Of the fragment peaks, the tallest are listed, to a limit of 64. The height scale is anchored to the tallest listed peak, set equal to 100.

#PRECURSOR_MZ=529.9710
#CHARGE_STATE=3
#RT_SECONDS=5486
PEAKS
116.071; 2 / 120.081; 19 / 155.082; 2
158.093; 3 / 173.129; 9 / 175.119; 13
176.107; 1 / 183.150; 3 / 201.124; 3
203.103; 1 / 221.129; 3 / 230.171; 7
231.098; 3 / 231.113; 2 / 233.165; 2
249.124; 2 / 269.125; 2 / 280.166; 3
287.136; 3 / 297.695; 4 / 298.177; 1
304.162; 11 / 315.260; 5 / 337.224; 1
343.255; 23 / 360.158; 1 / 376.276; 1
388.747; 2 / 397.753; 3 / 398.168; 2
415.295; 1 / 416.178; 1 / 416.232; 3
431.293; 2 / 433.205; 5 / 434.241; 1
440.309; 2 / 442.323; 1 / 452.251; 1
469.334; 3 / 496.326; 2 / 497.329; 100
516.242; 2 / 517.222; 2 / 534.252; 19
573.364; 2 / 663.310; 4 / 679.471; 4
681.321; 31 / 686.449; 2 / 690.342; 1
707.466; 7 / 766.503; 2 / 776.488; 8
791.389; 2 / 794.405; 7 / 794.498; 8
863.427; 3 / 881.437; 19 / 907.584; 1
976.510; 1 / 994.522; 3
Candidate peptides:
1. [TMT6plex]-LPGPLSLFTEER	very strong, 99%
Modified residues: a TMT 6/10/11-plex tag on the N-terminus; Error: +2.6 ppm; Matched intensity: 89%; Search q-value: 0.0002; Protein match: Bicarbonate transport system permease protein CmpB (cmpB, Q55106); Precursor neutral mass: 1586.891 Da; Order not fixed by the main ion series: none
Fragment assignments:
| m/z | ion |
|---|---|
| 175.119 | y1 |
| 304.162 | y2 |
| 433.205 | y3 |
| 534.252 | y4 |
| 681.321 | y5 |
| 794.405 | y6 |
| 881.437 | y7 |
| 994.522 | y8 |
| 343.255 | b1 |
| 440.309 | b2 |
| 497.329 | b3 |
| 707.466 | b5 |
| 794.498 | b6 |
| 907.584 | b7 |
| 158.093 | y1-NH3 |
| 287.136 | y2-NH3 |
| 416.178 | y3-NH3 |
| 516.242 | y4-H2O |
| 517.222 | y4-NH3 |
| 663.310 | y5-H2O |
| 863.427 | y7-H2O |
| 976.510 | y8-H2O |
| 776.488 | b6-H2O |
| 315.260 | a1 |
| 469.334 | a3 |
| 679.471 | a5 |
| 766.503 | a6 |
| 155.082 | internal PG |
| 173.129 | internal LS-CO |
| 201.124 | internal LS |
| 203.103 | internal TE-CO |
| 221.129 | internal FT-CO |
| 231.098 | internal TE |
| 231.113 | internal FT-H2O |
| 249.124 | internal FT |
| 280.166 | internal PLS-H2O |
| 298.177 | internal PLS |
| 452.251 | internal PGPLS |
| 120.081 | immonium F |
| 230.171 | whole tag |

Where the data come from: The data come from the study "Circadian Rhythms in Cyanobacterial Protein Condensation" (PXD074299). Organism(s): Synechococcus elongatus PCC 7942 = FACHB-805. Experimental condition: strain: PCC 7942; time: dawn; extract: soluble supernatant fraction. Proteolytic enzyme: trypsin. Mass spectrometer: Orbitrap Fusion Lumos. Fragmentation method: HCD.